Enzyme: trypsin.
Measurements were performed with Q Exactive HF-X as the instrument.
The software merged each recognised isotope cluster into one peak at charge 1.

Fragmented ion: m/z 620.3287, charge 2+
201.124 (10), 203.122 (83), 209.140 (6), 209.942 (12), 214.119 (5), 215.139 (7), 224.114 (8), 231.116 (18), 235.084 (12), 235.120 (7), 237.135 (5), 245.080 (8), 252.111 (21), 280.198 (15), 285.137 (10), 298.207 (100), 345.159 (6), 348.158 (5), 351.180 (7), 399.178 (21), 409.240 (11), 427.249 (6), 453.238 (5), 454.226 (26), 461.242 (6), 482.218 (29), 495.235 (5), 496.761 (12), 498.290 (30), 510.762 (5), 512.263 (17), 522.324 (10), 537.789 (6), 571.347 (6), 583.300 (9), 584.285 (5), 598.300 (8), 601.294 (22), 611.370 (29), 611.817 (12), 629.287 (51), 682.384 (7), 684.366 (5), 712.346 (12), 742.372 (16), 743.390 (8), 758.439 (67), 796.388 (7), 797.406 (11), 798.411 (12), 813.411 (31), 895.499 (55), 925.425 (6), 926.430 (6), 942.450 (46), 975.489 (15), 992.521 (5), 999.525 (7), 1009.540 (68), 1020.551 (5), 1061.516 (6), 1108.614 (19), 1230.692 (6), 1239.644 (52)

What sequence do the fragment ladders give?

Precursor record: m/z 620.3287 | charge 2+ | neutral mass 1238.643 Da.

y ladder (C-terminus first), start = water + proton (19.018):
y(n) 298.207: +279.189 = residues left unassigned
y(n) 427.249: +129.042 = E
y(n) 498.290: +71.041 = A
y(n) 611.370: +113.080 = L/I
y(n) 758.439: +147.069 = F
y(n) 895.499: +137.060 = H
y(n) 1009.540: +114.041 = N
y(n) 1108.614: +99.074 = V
The last y ion falls 131.04 short of MH+, which corresponds to M

Reading from the N-terminal end, the b series starts at a proton (1.007):
b2 231.116: +230.109 = a gap that fits E + T, or M + V (order open)
b3 345.159: +114.043 = N
b4 482.218: +137.059 = H
b5 629.287: +147.069 = F
b6 742.372: +113.085 = L/I
b7 813.411: +71.039 = A
b8 942.450: +129.039 = E
Step from the last b ion to MH+ less water: 279.19 = residues left unassigned

These singly charged ions give only part of the sequence: MVNHFLAE[279.189 Da]. I and L are not distinguished.

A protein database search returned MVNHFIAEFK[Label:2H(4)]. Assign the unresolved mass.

279.189 Da is FK[Label:2H(4)], whose residues add up to 279.188.
The whole peptide comes to 1238.642 Da, against 1238.643 measured.

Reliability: 99%
Annotation: 203.122 (a2) | 214.119 (internal-VN) | 224.114 (internal-NH-CO) | 231.116 (b2) | 252.111 (internal-NH) | 280.198 (y2-H2O) | 285.137 (internal-HF) | 298.207 (y2) | 345.159 (b3) | 348.158 (internal-AEF) | 351.180 (internal-VNH) | 399.178 (internal-NHF) | 409.240 (y3-H2O) | 427.249 (y3) | 454.226 (a4) | 461.242 (internal-FIAE) | 482.218 (b4) | 496.761 (y8-NH3++) | 498.290 (y4) | 512.263 (internal-NHFI) | 601.294 (a5) | 611.370 (y5) | 611.817 (precursor-NH3++) | 629.287 (b5) | 742.372 (b6) | 758.439 (y6) | 796.388 (b7-NH3) | 813.411 (b7) | 895.499 (y7) | 925.425 (b8-NH3) | 926.430 (b8-NH3 13C) | 942.450 (b8) | 992.521 (y8-NH3) | 1009.540 (y8) | 1108.614 (y9) | 1239.644 (precursor)